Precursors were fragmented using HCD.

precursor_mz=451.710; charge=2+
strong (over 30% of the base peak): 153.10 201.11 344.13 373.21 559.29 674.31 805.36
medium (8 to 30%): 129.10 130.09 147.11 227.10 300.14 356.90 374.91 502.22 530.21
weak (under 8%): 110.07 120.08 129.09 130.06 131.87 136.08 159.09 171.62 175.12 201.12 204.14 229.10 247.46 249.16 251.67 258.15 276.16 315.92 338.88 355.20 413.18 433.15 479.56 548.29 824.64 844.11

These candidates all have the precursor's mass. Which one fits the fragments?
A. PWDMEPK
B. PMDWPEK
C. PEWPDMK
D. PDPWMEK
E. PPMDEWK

B, peptide PMDWPEK. In terms of matched b and y ions, the counts are 4 for A, 9 for B, 4 for C, 3 for D and 2 for E.

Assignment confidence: very strong, 99%
Fragment ions: y(1)-H2O at 129.10; y(1)-NH3 at 130.09; y(1) at 147.11; W immonium at 159.09; a(2) at 201.11; int. PE at 227.10; b(2) at 229.10; y(2)-H2O at 258.15; y(2) at 276.16; b(3) at 344.13; y(3)-H2O at 355.20; y(3) at 373.21; int. WPE at 413.18; int. MDW at 433.15; a(4) at 502.22; b(4) at 530.21; y(4) at 559.29; y(5) at 674.31; y(6) at 805.36